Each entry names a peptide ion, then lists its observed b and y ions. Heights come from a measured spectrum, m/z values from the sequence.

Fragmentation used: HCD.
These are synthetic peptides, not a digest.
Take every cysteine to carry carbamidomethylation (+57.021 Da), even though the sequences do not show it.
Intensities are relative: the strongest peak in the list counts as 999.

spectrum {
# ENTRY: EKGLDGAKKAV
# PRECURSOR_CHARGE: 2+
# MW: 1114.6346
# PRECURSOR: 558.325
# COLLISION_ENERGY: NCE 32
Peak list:
[118.086 139] (y1)
[189.123 303] (y2)
[258.145 126] (b2)
[315.166 190] (b3)
[317.218 354] (y3)
[428.250 89] (b4)
[429.756 114] (y9²⁺)
[445.313 177] (y4)
[464.267 215] (b9²⁺)
[493.803 455] (y10²⁺)
[499.785 544] (b10²⁺)
[543.277 126] (b5)
[573.372 480] (y6)
[688.399 430] (y7)
[799.431 152] (b8)
[801.483 177] (y8)
[858.504 999] (y9)
[927.526 139] (b9)
}

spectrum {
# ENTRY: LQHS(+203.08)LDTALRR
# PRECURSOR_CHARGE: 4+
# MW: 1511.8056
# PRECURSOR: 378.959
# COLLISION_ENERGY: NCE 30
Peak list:
[175.119 400] (y1)
[242.150 150] (b2)
[308.698 999] (y5²⁺)
[366.212 60] (y6²⁺)
[379.209 90] (b3)
[422.754 160] (y7²⁺)
[444.304 20] (y3)
[616.389 180] (y5)
[731.416 20] (y6)
[844.500 20] (y7)
}

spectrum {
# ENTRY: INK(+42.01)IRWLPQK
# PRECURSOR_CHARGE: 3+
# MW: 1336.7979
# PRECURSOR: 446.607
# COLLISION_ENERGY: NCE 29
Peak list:
[147.113 250] (y1)
[228.134 60] (b2)
[275.171 40] (y2)
[372.224 360] (y3)
[414.248 100] (y6²⁺)
[470.790 60] (y7²⁺)
[555.843 290] (y8²⁺)
[612.864 999] (y9²⁺)
[853.504 390] (b6)
[940.573 40] (y7)
}

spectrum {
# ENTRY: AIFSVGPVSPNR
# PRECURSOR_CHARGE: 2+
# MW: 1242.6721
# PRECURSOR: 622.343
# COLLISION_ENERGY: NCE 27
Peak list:
[185.128 200] (b2)
[332.197 90] (b3)
[335.188 50] (y6²⁺)
[363.698 30] (y7²⁺)
[386.215 70] (y3)
[413.233 50] (y8²⁺)
[419.229 90] (b4)
[456.749 10] (y9²⁺)
[473.247 90] (y4)
[518.297 20] (b5)
[530.283 110] (y10²⁺)
[572.315 10] (y5)
[575.319 30] (b6)
[669.368 440] (y6)
[726.389 999] (y7)
[825.458 150] (y8)
[912.490 190] (y9)
[1059.558 140] (y10)
}

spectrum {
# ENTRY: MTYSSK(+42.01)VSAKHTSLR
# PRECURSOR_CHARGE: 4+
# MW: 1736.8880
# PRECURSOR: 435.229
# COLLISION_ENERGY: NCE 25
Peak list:
[175.119 20] (y1)
[233.095 130] (b2)
[307.174 50] (y5²⁺)
[333.530 20] (y9³⁺)
[371.222 10] (y6²⁺)
[390.231 20] (y10³⁺)
[406.741 20] (y7²⁺)
[419.242 100] (y11³⁺)
[448.253 200] (y12³⁺)
[450.257 300] (y8²⁺)
[476.283 70] (y4)
[499.791 220] (y9²⁺)
[502.607 519] (y13³⁺)
[536.290 240] (y14³⁺)
[584.844 80] (y10²⁺)
[613.342 70] (y5)
[628.359 330] (y11²⁺)
[671.875 999] (y12²⁺)
[753.407 50] (y13²⁺)
[899.506 20] (y8)
}

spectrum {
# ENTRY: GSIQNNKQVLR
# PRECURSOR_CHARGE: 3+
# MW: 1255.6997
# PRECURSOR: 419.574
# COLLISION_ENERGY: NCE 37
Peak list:
[145.061 180] (b2)
[175.119 809] (y1)
[258.145 60] (b3)
[288.203 480] (y2)
[322.216 70] (y5²⁺)
[379.238 70] (y6²⁺)
[387.271 799] (y3)
[436.259 80] (y7²⁺)
[500.288 70] (y8²⁺)
[515.330 999] (y4)
[556.830 30] (y9²⁺)
[643.425 330] (y5)
[757.468 300] (y6)
[871.511 360] (y7)
[999.569 50] (y8)
}

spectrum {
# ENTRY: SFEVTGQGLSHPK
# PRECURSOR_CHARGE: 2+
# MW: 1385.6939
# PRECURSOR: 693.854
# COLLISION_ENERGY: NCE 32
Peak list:
[147.113 50] (y1)
[235.108 689] (b2)
[244.166 370] (y2)
[364.150 709] (b3)
[381.224 80] (y3)
[462.749 40] (y9²⁺)
[463.219 70] (b4)
[468.257 100] (y4)
[512.283 50] (y10²⁺)
[564.266 50] (b5)
[576.804 80] (y11²⁺)
[638.362 290] (y6)
[766.421 60] (y7)
[823.442 559] (y8)
[924.490 999] (y9)
[1023.558 360] (y10)
[1143.543 30] (b11)
[1152.601 230] (y11)
}

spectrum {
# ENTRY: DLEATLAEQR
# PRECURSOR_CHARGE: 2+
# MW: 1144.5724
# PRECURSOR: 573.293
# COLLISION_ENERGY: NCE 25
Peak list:
[175.119 80] (y1)
[229.118 959] (b2)
[303.178 200] (y2)
[308.674 20] (y5²⁺)
[358.161 739] (b3)
[359.198 30] (y6²⁺)
[394.717 20] (y7²⁺)
[429.198 310] (b4)
[432.220 380] (y3)
[459.238 120] (y8²⁺)
[503.257 999] (y4)
[515.780 20] (y9²⁺)
[530.246 190] (b5)
[616.341 639] (y5)
[643.330 60] (b6)
[714.367 50] (b7)
[717.389 839] (y6)
[788.426 869] (y7)
[917.469 559] (y8)
}

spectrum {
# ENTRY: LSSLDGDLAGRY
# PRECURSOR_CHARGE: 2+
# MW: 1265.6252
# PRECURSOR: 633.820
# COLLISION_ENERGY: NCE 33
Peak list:
[182.081 40] (y1)
[201.123 569] (b2)
[288.155 100] (b3)
[338.182 20] (y2)
[395.204 210] (y3)
[401.239 10] (b4)
[466.241 320] (y4)
[490.246 10] (y9²⁺)
[516.266 30] (b5)
[579.325 480] (y5)
[688.315 20] (b7)
[694.352 130] (y6)
[751.373 799] (y7)
[866.400 999] (y8)
[979.484 210] (y9)
[1066.516 430] (y10)
[1153.548 310] (y11)
}